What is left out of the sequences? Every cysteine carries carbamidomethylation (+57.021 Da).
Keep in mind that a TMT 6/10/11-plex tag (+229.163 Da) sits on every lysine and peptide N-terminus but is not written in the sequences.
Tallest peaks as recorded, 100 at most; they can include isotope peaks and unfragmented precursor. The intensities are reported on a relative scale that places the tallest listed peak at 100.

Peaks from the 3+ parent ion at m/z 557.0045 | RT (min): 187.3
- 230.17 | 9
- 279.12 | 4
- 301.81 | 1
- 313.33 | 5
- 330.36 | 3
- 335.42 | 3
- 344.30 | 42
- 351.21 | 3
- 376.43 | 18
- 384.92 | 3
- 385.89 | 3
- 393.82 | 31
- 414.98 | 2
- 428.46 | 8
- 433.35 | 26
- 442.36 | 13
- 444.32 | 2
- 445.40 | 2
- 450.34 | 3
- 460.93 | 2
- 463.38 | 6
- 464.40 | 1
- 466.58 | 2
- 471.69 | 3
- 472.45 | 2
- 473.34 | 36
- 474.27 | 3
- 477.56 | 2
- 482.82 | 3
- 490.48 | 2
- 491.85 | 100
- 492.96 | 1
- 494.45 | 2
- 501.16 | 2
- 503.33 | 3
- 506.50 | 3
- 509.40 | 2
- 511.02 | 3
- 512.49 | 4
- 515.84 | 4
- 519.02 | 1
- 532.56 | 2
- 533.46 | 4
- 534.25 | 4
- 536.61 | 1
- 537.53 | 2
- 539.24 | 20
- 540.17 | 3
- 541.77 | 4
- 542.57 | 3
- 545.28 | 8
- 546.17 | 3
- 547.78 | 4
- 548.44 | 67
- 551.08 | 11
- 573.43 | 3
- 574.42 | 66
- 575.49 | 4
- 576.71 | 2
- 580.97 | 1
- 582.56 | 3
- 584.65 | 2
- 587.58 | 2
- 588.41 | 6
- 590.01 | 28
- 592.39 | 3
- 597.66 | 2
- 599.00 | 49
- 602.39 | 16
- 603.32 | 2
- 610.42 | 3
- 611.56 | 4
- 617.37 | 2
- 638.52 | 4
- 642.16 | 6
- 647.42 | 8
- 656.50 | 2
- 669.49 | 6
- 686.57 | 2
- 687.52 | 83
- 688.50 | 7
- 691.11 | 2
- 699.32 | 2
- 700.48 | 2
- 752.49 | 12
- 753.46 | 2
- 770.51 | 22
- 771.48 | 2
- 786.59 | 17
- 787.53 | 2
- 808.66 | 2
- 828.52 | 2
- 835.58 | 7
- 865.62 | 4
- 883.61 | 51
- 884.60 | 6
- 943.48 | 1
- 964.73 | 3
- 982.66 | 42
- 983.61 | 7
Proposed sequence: YLYTLVITD[-18.0106]K, high
Modified residues: dehydration on D9; Error: +0.8 ppm; Matched intensity: 76%; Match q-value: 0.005; Protein match: Large ribosomal subunit protein eL38 (RPL38, P63173); Residues: 41-50; Precursor neutral mass: 1667.992 Da; Order not shown by the fragments: Y1-L2, Y3-T4
Annotated peaks:
  376.43 y1
  473.34 y2
  574.42 y3
  687.52 y4
  344.30 y4^2
  786.59 y5
  393.82 y5^2
  450.34 y6^2
  582.56 y8^2
  506.50 b2
  770.51 b4
  883.61 b5
  442.36 b5^2
  982.66 b6
  491.85 b6^2
  548.44 b7^2
  599.00 b8^2
  647.42 b9^2
  752.49 b4-18
  865.62 b5-18
  433.35 b5-18^2
  590.01 b8-18^2
  551.08 precursor-18^3
  474.27 y2 M+1
  575.49 y3 M+1
  688.50 y4 M+1
  753.46 b4-18 M+1
  771.48 b4 M+1
  787.53 y5 M+1
  884.60 b5 M+1
  983.61 b6 M+1

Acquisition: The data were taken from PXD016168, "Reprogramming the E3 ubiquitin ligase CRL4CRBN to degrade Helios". Sample: Homo sapiens. Conditions of this sample: run type: fraction series; strain: Jurkat; material: cells; health: T-cell acute lymphoblastic leukemia cell line; time: 4 hours; tmt channels: vehicle (DMSO) x3, ALV1 1 µM, ALV2 1 µM; fraction: 17. The sample was digested using trypsin. Spectra were recorded on Orbitrap Fusion Lumos using CID fragmentation. The fragment scans are low resolution (about ±0.5 m/z).